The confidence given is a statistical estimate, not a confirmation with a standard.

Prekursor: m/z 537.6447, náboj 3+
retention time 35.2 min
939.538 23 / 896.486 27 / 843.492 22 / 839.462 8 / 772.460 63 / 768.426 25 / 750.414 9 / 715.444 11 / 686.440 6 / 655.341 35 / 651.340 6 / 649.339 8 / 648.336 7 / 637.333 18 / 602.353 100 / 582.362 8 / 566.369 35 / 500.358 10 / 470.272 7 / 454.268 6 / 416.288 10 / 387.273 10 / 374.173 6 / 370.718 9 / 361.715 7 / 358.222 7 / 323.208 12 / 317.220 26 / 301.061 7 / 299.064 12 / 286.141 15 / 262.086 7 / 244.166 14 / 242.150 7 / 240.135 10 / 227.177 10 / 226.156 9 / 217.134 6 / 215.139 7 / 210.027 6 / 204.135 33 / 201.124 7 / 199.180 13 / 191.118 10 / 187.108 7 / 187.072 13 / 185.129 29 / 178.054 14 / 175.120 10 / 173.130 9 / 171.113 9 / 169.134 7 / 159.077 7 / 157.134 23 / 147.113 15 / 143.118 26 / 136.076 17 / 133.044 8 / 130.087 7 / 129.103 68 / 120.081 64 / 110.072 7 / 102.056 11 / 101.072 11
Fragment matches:
y1 +K: 147.113
y2 +G: 204.135
y3 +L: 317.220
y4 +V: 416.288
y6 +GE: 602.353
y7++ +I: 358.222
y8 +G: 772.460
y9 +A: 843.492
b2 +GE: 187.072
b7: 655.341
b8 +L: 768.426
b9 +A: 839.462
b10 +G: 896.486
y1-H2O: 129.103
y1-NH3: 130.087
y2-NH3: 187.108
b7-H2O: 637.333
b8-H2O: 750.414
a2: 159.077
int GI-CO: 143.118
int LA-CO: 157.134
int GI: 171.113
int SL-CO: 173.130
int LA: 185.129
int SL: 201.124
int KP: 226.156
int LAG: 242.150
int GEV: 286.141
int EKPV: 454.268
imm(E): 102.056
Call: GEKPVGSLAGIGEVLGK [0.99]
Mods: none; Chemical formula: C71H123N19O23; Source protein: Barrier-to-autointegration factor (BANF1, O75531); Protein positions: 16-32; Taxon: Homo sapiens; Order not fixed by the main ion series: G1-E2, K3-S7, G12-E13

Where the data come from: Sample organism: Homo sapiens. Sample conditions: strain: HUVEC; material: endothelial cell lysate immunoprecipitate; treatment: VEGF; time: 30 min; extract: control IP (mouse IgG); method: nanoLC-MS/MS Q Exactive, label-free DDA. The peptide ions were fragmented by HCD.